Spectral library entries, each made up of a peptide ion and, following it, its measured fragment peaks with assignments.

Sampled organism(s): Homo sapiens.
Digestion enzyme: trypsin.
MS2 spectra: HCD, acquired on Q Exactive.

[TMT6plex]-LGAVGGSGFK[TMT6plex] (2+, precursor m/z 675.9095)
120.081 [5] (immonium F)
136.076 [8]
158.093 [2]
173.150 [7]
175.119 [12]
175.156 [2]
176.160 [6]
186.153 [6]
188.160 [9]
189.066 [2]
213.087 [2]
229.167 [2]
230.170 [100] (tag ion)
248.181 [24]
315.260 [20] (a1)
321.156 [2]
330.235 [4]
338.182 [26]
343.254 [18] (b1)
344.213 [8]
358.229 [10]
365.238 [8]
376.276 [25] (y1)
387.256 [2]
400.276 [16] (b2)
415.250 [10]
443.318 [16] (a3)
471.313 [37] (b3)
523.344 [4] (y2)
525.244 [2]
528.335 [7]
536.308 [4]
542.388 [6] (a4)
569.235 [6]
570.382 [14] (b4)
580.366 [8] (y3)
584.398 [4]
599.370 [7]
627.404 [6] (b5)
656.835 [2]
666.908 [2] (parent-H2O 2+)
667.347 [3]
667.399 [7] (y4)
684.427 [4] (b6)
713.415 [9]
724.421 [8] (y5)
735.406 [2]
743.463 [4] (a7)
765.346 [4]
768.396 [4]
771.458 [2] (b7)
778.437 [2]
781.441 [30] (y6)
828.479 [5] (b8)
880.512 [11] (y7)
881.489 [4]
947.557 [4]
951.547 [5] (y8)
994.563 [2]
1008.570 [17] (y9)
1121.653 [8]
1192.689 [13]
1193.688 [26]
1196.697 [22]
Probability correct: 99%

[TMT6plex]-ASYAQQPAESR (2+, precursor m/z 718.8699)
136.076 [4] (immonium Y)
141.102 [5] (internal PA-CO)
158.092 [16] (y1-NH3)
169.097 [24] (internal PA)
173.149 [4]
175.119 [45] (y1)
186.153 [6]
188.159 [6]
200.103 [5] (internal AQ)
201.087 [4] (internal AE)
230.170 [91] (tag ion)
245.124 [15] (y2-NH3)
248.181 [6]
262.151 [100] (y2)
273.212 [50] (a1)
298.139 [24] (internal PAE)
299.005 [4]
301.207 [44] (b1)
330.639 [4]
342.179 [4]
356.157 [6]
360.244 [16] (a2)
374.166 [5] (y3-NH3)
385.173 [6] (internal PAES)
388.240 [43] (b2)
408.189 [5]
443.232 [4]
499.253 [16]
523.308 [17] (a3)
533.292 [4] (b3-H2O)
542.257 [33] (y5-NH3)
545.913 [4]
551.302 [55] (b3)
559.284 [40] (y5)
622.340 [63] (b4)
639.365 [6]
670.314 [6] (y6-NH3)
677.494 [4]
682.423 [4]
686.004 [4]
687.342 [7] (y6)
699.756 [4]
709.865 [24] (parent-H2O 2+)
722.402 [21] (a5)
750.398 [81] (b5)
767.426 [24]
798.378 [5] (y7-NH3)
815.400 [6] (y7)
850.459 [15] (a6)
860.441 [4] (b6-H2O)
878.457 [73] (b6)
886.439 [21] (y8)
1049.503 [24] (y9)
1072.302 [4]
1136.531 [41] (y10)
1175.597 [13] (b9)
1207.569 [36]
1261.588 [5]
1262.593 [13]
1264.593 [13]
1278.609 [26]
1279.606 [96]
1281.617 [73]
1282.615 [88]
Probability correct: 99%

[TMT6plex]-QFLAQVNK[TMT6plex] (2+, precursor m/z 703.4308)
120.081 [3] (immonium F)
136.076 [9]
173.149 [6]
175.119 [5]
175.156 [2]
176.159 [3]
186.153 [5]
188.159 [9]
201.087 [2]
213.087 [2]
216.098 [2]
229.167 [3]
230.170 [100] (tag ion)
233.165 [2]
243.134 [5]
247.196 [6]
248.181 [27]
313.244 [2]
314.171 [7]
315.259 [3]
328.150 [2]
330.234 [17] (a1)
331.218 [2]
343.254 [8]
358.228 [35] (b1)
365.238 [2]
376.275 [43] (y1)
442.277 [2]
444.303 [8]
447.313 [5]
459.311 [2]
473.290 [2] (y2-NH3)
477.301 [11] (a2)
489.359 [3]
490.285 [2]
490.318 [24] (y2)
502.326 [2]
505.297 [30] (b2)
515.337 [10]
539.329 [2]
563.820 [5]
586.376 [6]
589.387 [15] (y3)
602.336 [2]
618.381 [22] (b3)
631.325 [6]
657.414 [3]
661.426 [2] (a4)
689.415 [23] (b4)
694.917 [7] (parent-NH3 2+)
700.421 [2] (y4-NH3)
717.445 [13] (y4)
788.481 [17] (y5)
817.477 [17] (b5)
901.568 [8] (y6)
916.544 [6] (b6)
1030.584 [6] (b7)
1048.627 [8] (y7)
1176.689 [2]
1231.716 [6]
1234.715 [5]
1247.727 [7]
1248.726 [10]
1251.736 [19]
Probability correct: 99%

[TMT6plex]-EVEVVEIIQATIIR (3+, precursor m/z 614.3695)
156.114 [3]
158.093 [3] (y1-NH3)
175.119 [24] (y1)
187.145 [3] (internal TI-CO)
197.129 [2] (internal TI-H2O)
199.181 [6] (internal II-CO)
200.104 [4] (internal QA)
215.140 [8] (internal TI)
227.176 [3] (internal II)
229.119 [8] (internal VE)
230.171 [5] (tag ion)
242.150 [9] (internal IQ)
243.134 [3] (internal EI)
268.166 [6]
271.177 [11] (y2-NH3)
283.141 [6] (internal QAT-H2O)
288.204 [11] (y2)
301.151 [4] (internal QAT)
313.188 [3] (internal IQA)
331.219 [3] (a1)
342.215 [5] (y6-H2O 2+)
343.700 [2]
351.203 [3]
359.214 [15] (b1)
369.214 [3]
376.277 [2]
379.198 [2]
384.261 [2] (y3-NH3)
393.235 [3]
396.225 [7]
397.207 [2]
401.288 [7] (y3)
414.236 [3] (internal IQAT)
430.287 [4] (a2)
458.282 [17] (b2)
475.345 [3]
502.336 [19] (y4)
509.310 [3]
555.362 [3] (y5-H2O)
559.330 [9] (a3)
573.373 [40] (y5)
586.323 [4]
587.325 [88] (b3)
601.352 [2]
645.451 [3]
658.399 [11] (a4)
668.383 [2] (b4-H2O)
683.422 [7] (y6-H2O)
684.406 [12] (y6-NH3)
685.397 [7]
686.394 [100] (b4)
701.432 [56] (y6)
730.396 [2]
757.467 [4] (a5)
784.463 [2]
785.463 [50] (b5)
814.517 [39] (y7)
858.454 [4]
886.511 [7] (a6)
913.503 [4]
914.506 [85] (b6)
927.601 [13] (y8)
1027.590 [12] (b7)
1056.644 [11] (y9)
Probability correct: 99%

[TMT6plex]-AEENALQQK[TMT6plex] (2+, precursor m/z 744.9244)
176.160 [3]
186.153 [2]
188.160 [9]
229.166 [3]
230.170 [100] (tag ion)
239.829 [2]
242.802 [2]
242.815 [2]
248.181 [6]
265.722 [2]
273.213 [15] (a1)
276.521 [2]
285.247 [2]
301.208 [25] (b1)
327.608 [2]
331.256 [2]
376.276 [38] (y1)
395.200 [2]
402.255 [11] (a2)
430.250 [25] (b2)
447.515 [2]
458.239 [3]
487.308 [6] (y2-NH3)
504.334 [26] (y2)
531.299 [13] (a3)
559.294 [19] (b3)
615.368 [4] (y3-NH3)
632.392 [30] (y3)
645.342 [5] (a4)
669.017 [3]
673.334 [39] (b4)
696.621 [3]
700.386 [3]
710.941 [3]
716.377 [21]
735.923 [4] (parent-H2O 2+)
736.413 [20] (parent-NH3 2+)
816.515 [16] (y5)
829.469 [3]
857.456 [43] (b6)
874.484 [5]
930.561 [11] (y6)
945.902 [4]
947.555 [3]
985.515 [27] (b7)
1002.542 [5]
1040.203 [3]
1051.828 [3]
1059.598 [9] (y7)
1113.574 [10] (b8)
1131.588 [3]
1132.594 [4]
1164.580 [3]
1188.643 [12] (y8)
1193.812 [3]
1232.002 [3]
1259.684 [14]
1313.709 [5]
1314.695 [14]
1316.711 [8]
1317.704 [9]
1330.716 [13]
1331.717 [50]
1334.726 [23]
Probability correct: 99%

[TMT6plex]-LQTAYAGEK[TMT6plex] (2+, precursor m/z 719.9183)
133.288 [2]
136.076 [12] (immonium Y)
137.980 [1]
143.118 [2]
150.411 [2]
157.443 [2]
159.133 [2]
173.150 [3]
175.119 [3]
176.159 [4]
185.092 [2]
186.153 [2]
188.160 [5]
199.108 [2]
203.513 [2]
205.063 [2]
209.259 [2]
217.107 [2]
222.992 [3]
229.167 [7]
230.170 [100] (tag ion)
248.180 [44]
288.029 [5]
291.758 [3]
315.260 [22] (a1)
316.328 [3]
343.254 [24] (b1)
376.275 [29] (y1)
377.057 [3]
394.240 [3]
423.182 [3]
437.042 [3]
471.312 [28] (b2)
505.317 [4] (y2)
512.334 [3]
528.337 [3]
562.339 [21] (y3)
564.303 [4]
571.145 [3]
572.359 [22] (b3)
583.731 [4]
603.326 [4]
619.318 [5]
633.376 [18] (y4)
643.399 [19] (b4)
778.459 [4] (a5)
796.438 [20] (y5)
806.459 [17] (b5)
867.475 [13] (y6)
877.499 [5] (b6)
934.517 [3] (b7)
968.529 [11] (y7)
994.419 [3]
1063.561 [5] (b8)
1079.560 [5] (y8-NH3)
1096.583 [15] (y8)
1209.661 [5]
1268.189 [3]
1280.708 [28]
1283.710 [12]
1307.910 [4]
1308.591 [3]
Probability correct: 99%